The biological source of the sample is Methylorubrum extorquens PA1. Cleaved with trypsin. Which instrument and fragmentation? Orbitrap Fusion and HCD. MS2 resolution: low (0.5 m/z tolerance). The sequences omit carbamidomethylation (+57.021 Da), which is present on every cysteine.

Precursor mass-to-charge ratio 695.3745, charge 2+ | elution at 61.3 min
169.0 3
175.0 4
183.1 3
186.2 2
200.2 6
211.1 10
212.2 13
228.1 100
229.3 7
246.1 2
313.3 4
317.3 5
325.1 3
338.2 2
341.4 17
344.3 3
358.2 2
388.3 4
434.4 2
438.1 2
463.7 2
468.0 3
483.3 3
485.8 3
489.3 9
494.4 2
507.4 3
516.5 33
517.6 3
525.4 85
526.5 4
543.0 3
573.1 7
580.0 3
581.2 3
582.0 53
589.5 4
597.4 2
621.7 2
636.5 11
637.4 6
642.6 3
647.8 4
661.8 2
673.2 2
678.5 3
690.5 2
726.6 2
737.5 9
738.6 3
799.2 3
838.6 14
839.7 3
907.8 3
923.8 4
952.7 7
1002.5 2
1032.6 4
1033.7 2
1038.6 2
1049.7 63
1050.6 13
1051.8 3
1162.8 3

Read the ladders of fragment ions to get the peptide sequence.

From precursor m/z 695.3745 and charge 2+, the neutral mass comes to 1388.734 Da.

Start at 19.018 (water plus a proton) and follow the y series from the C-terminus:
y? 317.3: +298.3 = a gap, not read here
y? 388.3: +71.0 = A
y? 489.3: +101.0 = T
y? 636.5: +147.2 = F
y? 737.5: +101.0 = T
y? 838.6: +101.1 = T
y? 952.7: +114.1 = N
y? 1049.7: +97.0 = P
y? 1162.8: +113.1 = L/I
Taking the last y ion from MH+ leaves 226.9 = possibly A + R, or K/Q + V, or L/I + N (order not shown)

b ions in order from the N-terminus, measured from a proton (1.007):
b2 228.1: +227.1 = possibly A + R, or K/Q + V, or L/I + N (order not shown)
b3 341.4: +113.3 = L/I
b? 1002.5: +661.1 = a gap, not read here

These steps get as far as (227.1 Da)LPNTTFTA(298.3 Da), leaving the gaps open. Mass does not tell L from I, so L stands for either.

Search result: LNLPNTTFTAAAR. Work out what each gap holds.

227.1: LN, 227.127 by calculation
298.3: AAR, 298.175 by calculation
Whole peptide: calculated 1388.741 Da, measured 1388.734.

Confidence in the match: 90%
Assignments:
317.3: y3+
388.3: y4+
489.3: y5+
636.5: y6+
737.5: y7+
838.6: y8+
952.7: y9+
1049.7: y10+
525.4: y10++
1162.8: y11+
582.0: y11++
228.1: b2+
341.4: b3+
1002.5: b9+
1032.6: y10-NH3+
516.5: y10-H2O++
211.1: b2-NH3+
200.2: a2+
313.3: a3+
726.6: a7+
637.4: y6+ isotope
738.6: y7+ isotope
839.7: y8+ isotope
1033.7: y10-NH3+ isotope
1050.6: y10+ isotope